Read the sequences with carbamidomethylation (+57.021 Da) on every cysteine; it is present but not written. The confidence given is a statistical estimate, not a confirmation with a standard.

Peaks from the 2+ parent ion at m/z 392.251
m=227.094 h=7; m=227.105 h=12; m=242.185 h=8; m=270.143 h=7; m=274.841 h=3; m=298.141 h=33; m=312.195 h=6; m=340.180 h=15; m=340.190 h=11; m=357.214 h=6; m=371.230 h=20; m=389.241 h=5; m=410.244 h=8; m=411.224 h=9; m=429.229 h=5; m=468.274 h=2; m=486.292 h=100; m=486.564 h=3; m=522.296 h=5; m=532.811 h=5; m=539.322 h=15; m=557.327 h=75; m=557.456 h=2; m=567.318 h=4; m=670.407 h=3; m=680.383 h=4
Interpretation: IIAPELK
ID confidence: 99%
Next best: none in contention
Chemical formula: C37H66N8O10
Monoisotopic mass: 782.4902 Da
Bond coverage: 4 of 6
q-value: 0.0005
Protein's organism: Caulobacter vibrioides
Precursor neutral mass: 782.487 Da
Order taken from the database: E5-K7
Annotation:
- 389.241: y(3) +ELK
- 486.292: y(4) +P
- 557.327: y(5) +A
- 670.407: y(6) +I
- 242.185: y(2)-18
- 371.230: y(3)-18
- 468.274: y(4)-18
- 539.322: y(5)-18
- 298.141: APE internal
- 411.224: IAPE internal

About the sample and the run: Source species: Caulobacter vibrioides NA1000. Sample conditions: strain: NA1000; material: whole cells. Proteins were proteolysed with trypsin. Measured on timsTOF Pro.